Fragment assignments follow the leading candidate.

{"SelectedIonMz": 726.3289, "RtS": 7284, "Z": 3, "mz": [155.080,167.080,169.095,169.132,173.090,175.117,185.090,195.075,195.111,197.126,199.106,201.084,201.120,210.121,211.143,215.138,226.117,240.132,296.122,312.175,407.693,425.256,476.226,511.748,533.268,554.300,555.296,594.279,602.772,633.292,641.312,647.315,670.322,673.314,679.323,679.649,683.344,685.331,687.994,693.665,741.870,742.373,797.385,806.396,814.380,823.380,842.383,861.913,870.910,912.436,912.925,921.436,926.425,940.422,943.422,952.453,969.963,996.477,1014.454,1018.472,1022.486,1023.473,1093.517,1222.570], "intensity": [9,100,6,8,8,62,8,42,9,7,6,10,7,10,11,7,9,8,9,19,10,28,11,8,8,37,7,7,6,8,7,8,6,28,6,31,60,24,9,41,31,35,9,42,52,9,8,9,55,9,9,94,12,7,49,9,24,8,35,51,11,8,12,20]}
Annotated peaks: [(175.117, "y1 +R"), (312.175, "y2 +H"), (425.256, "y3 +L"), (554.300, "y4 +E"), (683.344, "y5 +E"), (814.380, "y6 +M"), (407.693, "y6++"), (943.422, "y7 +E"), (1014.454, "y8 +A"), (685.331, "y11++ +RQA"), (741.870, "y12++ +L"), (806.396, "y13++ +E"), (870.910, "y14++ +E"), (921.436, "y15++ +T"), (969.963, "y16++ +P"), (797.385, "y13-H2O++"), (861.913, "y14-H2O++"), (912.436, "y15-H2O++"), (912.925, "y15-NH3++"), (533.268, "b10-H3PO4++"), (693.665, "p-H3PO4+++"), (173.090, "int AE-CO"), (199.106, "int PT"), (201.084, "int AE"), (742.373, "y12++ isotope")]
Ranked matches:
* AS[+79.9663]PTEELRQAAEMEELHR - 99%
Mods: phosphorylation on S2
Calculated mass: 2175.9620 Da
Mass error: +1.3 ppm
Intensity explained: 58%
Cleavages seen: 14 of 17
Observed mass: 2175.965 Da
Cleavage: one end was not made by the enzyme
Order not fixed by the main ion series: A1-S2, R8-A10

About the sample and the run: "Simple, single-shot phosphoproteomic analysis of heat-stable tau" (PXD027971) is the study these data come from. The study covers Macaca mulatta and Rattus norvegicus. Sample details: material: dorsolateral prefrontal cortex; time: 25.3 years of age; age group: aged; extract: heat-stable fraction, TiO2 phosphopeptide enrichment. Protease for the digest: trypsin. The instrument used was Q Exactive.